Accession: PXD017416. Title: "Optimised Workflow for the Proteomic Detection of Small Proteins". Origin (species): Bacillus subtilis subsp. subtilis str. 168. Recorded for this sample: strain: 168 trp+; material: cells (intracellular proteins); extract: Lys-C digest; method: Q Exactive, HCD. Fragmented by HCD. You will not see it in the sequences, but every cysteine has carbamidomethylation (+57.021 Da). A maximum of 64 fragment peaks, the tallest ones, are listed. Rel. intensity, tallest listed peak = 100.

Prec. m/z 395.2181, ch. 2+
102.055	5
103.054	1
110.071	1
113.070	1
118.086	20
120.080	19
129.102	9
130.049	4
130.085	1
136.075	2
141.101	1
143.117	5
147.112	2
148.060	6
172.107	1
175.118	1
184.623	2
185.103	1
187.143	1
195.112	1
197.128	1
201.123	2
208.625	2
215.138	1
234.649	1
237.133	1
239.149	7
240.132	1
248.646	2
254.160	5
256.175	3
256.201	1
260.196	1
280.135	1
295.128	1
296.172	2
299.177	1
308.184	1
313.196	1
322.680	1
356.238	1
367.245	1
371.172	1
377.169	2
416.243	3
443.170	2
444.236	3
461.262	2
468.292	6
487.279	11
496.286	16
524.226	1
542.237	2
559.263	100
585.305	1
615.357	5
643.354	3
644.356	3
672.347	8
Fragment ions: y1 118.09, b2-17 239.15, b2 256.18, b5^2+ 280.14, b3-17 296.17, b3 313.20, a4 416.24, b4 444.24, b5-17 542.24, b5 559.26, a6 644.36, b6 672.35
Shortlist:
1. VRGMDIV (prob. 95%)
Modified residues: none | Mass error: +0.2 ppm | Intensity explained: 52% | Bond coverage: 5 of 6 | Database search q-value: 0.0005 | Protein match: Large ribosomal subunit protein uL5 (rplE, P12877) | Protein's organism: Bacillus subtilis | Precursor neutral mass: 788.422 Da | Termini: one end was not made by the enzyme